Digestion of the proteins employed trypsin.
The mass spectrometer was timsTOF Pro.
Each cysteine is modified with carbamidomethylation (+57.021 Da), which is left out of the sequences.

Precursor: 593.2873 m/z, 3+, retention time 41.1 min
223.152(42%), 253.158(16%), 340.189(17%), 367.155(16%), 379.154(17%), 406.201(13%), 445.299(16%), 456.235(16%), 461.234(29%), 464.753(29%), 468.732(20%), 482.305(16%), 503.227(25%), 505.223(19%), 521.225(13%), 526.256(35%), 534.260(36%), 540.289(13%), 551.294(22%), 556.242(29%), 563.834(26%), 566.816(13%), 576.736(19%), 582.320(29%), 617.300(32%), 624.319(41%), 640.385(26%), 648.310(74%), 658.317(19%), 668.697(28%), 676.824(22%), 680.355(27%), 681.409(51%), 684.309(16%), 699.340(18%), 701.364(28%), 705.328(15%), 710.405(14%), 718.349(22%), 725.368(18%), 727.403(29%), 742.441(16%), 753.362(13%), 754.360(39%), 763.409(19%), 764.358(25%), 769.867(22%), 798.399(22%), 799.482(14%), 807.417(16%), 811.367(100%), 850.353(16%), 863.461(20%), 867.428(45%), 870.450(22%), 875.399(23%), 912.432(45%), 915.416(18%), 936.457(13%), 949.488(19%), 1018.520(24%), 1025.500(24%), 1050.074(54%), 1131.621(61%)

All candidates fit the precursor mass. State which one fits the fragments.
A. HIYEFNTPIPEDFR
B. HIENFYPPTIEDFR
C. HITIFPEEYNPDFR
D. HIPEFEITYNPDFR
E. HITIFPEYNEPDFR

Chosen: D (HIPEFEITYNPDFR). How many b and y ions does each candidate match? 1 for A, 1 for B, 4 for C, 8 for D and 2 for E.

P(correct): 0.99
Ions assigned:
* 811.367 = y6+
* 648.310 = y5+
* 912.432 = y7+
* 223.152 = a2+
* 624.319 = b5+
* 534.260 = y4+
* 764.358 = y12++
* 1025.500 = y8+
* 949.488 = b8-H2O+
* 340.189 = int IPE
* 753.362 = b6+